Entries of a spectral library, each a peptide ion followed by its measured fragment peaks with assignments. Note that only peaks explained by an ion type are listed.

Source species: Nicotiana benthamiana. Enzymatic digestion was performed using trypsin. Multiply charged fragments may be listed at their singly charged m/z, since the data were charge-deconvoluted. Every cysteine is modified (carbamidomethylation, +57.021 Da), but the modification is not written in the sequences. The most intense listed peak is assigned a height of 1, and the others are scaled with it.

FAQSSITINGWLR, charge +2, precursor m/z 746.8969
'859.477','1.00' <y7>
'1146.625','0.98' <y10>
'1059.593','0.58' <y9>
'120.081','0.50' <F immonium>
'972.563','0.47' <y8>
'101.071','0.43' <Q immonium>
'645.347','0.35' <y5>
'1256.674','0.29' <y11-H2O>
'758.430','0.26' <y6>
'219.113','0.24' <b2>
'175.119','0.23' <y1>
'1019.507','0.22' <b10>
'191.118','0.20' <a2>
'347.171','0.20' <b3>
'173.128','0.17' <SI-CO internal>
'1274.681','0.14' <y11>
'216.098','0.11' <QS internal>
'531.303','0.10' <y4>
'201.123','0.10' <SI internal>
'159.092','0.09' <W immonium>
'200.103','0.08' <AQ internal>
'215.139','0.07' <IT internal>
'198.087','0.07' <QS-H2O internal>
'1257.659','0.07' <y11-NH3>
'288.203','0.06' <y2>
'197.128','0.05' <IT-H2O internal>
How sure: firm, 99%

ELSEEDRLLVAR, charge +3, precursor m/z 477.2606
'1187.636','1.00' <y10>
'971.562','0.32' <y8>
'1100.604','0.25' <y9>
'215.139','0.14' <a2>
'1082.593','0.14' <y9-H2O>
'842.520','0.13' <y7>
'953.545','0.13' <y8-H2O>
'175.119','0.12' <y1>
'1169.625','0.08' <y10-H2O>
'345.224','0.07' <y3>
'727.494','0.07' <y6>
'102.055','0.06' <a1>
'1300.721','0.06' <y11>
'199.180','0.05' <LL-CO internal>
'217.082','0.04' <SE internal>
'189.087','0.04' <SE-CO internal>
'225.123','0.04' <b2-H2O>
'246.156','0.03' <y2>
'227.175','0.03' <LL internal>
'458.308','0.03' <y4>
'201.123','0.03' <LS internal>
How sure: firm, 99%